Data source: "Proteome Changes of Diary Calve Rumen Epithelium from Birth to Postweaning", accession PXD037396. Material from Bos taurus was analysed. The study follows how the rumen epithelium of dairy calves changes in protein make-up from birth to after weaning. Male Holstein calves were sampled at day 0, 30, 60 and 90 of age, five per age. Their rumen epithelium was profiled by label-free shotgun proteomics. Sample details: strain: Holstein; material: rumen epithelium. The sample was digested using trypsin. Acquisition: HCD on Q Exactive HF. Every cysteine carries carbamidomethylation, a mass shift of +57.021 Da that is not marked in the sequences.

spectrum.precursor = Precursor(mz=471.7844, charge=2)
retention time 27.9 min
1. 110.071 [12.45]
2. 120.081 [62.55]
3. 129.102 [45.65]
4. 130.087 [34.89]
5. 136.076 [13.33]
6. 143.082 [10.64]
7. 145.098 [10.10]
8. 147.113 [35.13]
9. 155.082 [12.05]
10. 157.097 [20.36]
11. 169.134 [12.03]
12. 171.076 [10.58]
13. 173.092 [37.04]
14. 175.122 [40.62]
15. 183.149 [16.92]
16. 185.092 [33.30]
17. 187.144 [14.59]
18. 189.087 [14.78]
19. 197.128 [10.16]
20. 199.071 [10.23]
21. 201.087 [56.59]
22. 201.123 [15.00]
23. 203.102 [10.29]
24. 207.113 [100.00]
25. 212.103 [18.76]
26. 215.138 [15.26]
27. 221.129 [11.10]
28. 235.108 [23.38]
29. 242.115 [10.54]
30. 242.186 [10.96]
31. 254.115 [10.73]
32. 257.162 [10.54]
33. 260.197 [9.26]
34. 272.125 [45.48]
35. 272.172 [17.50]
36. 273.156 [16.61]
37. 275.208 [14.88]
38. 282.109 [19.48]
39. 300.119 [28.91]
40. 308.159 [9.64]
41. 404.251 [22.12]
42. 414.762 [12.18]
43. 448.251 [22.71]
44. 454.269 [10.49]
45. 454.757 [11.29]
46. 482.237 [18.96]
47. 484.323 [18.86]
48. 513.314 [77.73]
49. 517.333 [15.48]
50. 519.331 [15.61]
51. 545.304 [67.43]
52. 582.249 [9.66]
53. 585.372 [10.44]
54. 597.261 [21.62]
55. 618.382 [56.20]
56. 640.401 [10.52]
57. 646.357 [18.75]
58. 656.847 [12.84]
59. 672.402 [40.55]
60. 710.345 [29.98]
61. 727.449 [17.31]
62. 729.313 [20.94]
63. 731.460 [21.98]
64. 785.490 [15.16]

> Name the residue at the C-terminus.
Residue: lysine (K).

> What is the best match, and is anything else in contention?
{"NPLTLASVK": "99%"}

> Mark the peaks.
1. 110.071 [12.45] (?)
2. 120.081 [62.55] (?)
3. 129.102 [45.65] (y1-H2O)
4. 130.087 [34.89] (y1-NH3)
5. 136.076 [13.33] (?)
6. 143.082 [10.64] (?)
7. 145.098 [10.10] (?)
8. 147.113 [35.13] (y1)
9. 155.082 [12.05] (?)
10. 157.097 [20.36] (?)
11. 169.134 [12.03] (?)
12. 171.076 [10.58] (?)
13. 173.092 [37.04] (?)
14. 175.122 [40.62] (?)
15. 183.149 [16.92] (?)
16. 185.092 [33.30] (?)
17. 187.144 [14.59] (?)
18. 189.087 [14.78] (?)
19. 197.128 [10.16] (?)
20. 199.071 [10.23] (?)
21. 201.087 [56.59] (?)
22. 201.123 [15.00] (?)
23. 203.102 [10.29] (?)
24. 207.113 [100.00] (?)
25. 212.103 [18.76] (b2)
26. 215.138 [15.26] (?)
27. 221.129 [11.10] (?)
28. 235.108 [23.38] (?)
29. 242.115 [10.54] (?)
30. 242.186 [10.96] (?)
31. 254.115 [10.73] (?)
32. 257.162 [10.54] (?)
33. 260.197 [9.26] (?)
34. 272.125 [45.48] (?)
35. 272.172 [17.50] (?)
36. 273.156 [16.61] (?)
37. 275.208 [14.88] (?)
38. 282.109 [19.48] (?)
39. 300.119 [28.91] (?)
40. 308.159 [9.64] (b3-NH3)
41. 404.251 [22.12] (y4)
42. 414.762 [12.18] (y8²⁺)
43. 448.251 [22.71] (?)
44. 454.269 [10.49] (?)
45. 454.757 [11.29] (?)
46. 482.237 [18.96] (?)
47. 484.323 [18.86] (?)
48. 513.314 [77.73] (?)
49. 517.333 [15.48] (y5)
50. 519.331 [15.61] (?)
51. 545.304 [67.43] (?)
52. 582.249 [9.66] (?)
53. 585.372 [10.44] (?)
54. 597.261 [21.62] (?)
55. 618.382 [56.20] (y6)
56. 640.401 [10.52] (?)
57. 646.357 [18.75] (?)
58. 656.847 [12.84] (?)
59. 672.402 [40.55] (?)
60. 710.345 [29.98] (?)
61. 727.449 [17.31] (?)
62. 729.313 [20.94] (?)
63. 731.460 [21.98] (y7)
64. 785.490 [15.16] (?)

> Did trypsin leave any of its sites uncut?
No site was missed.

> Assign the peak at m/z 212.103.
The ion observed at m/z 212.103 is b2. It represents the first 2 residues (NP), charge 1+.

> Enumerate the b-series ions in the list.
b2.

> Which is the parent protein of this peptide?
PGM2 protein (PGM2, A6QQ11), residues 43 to 51.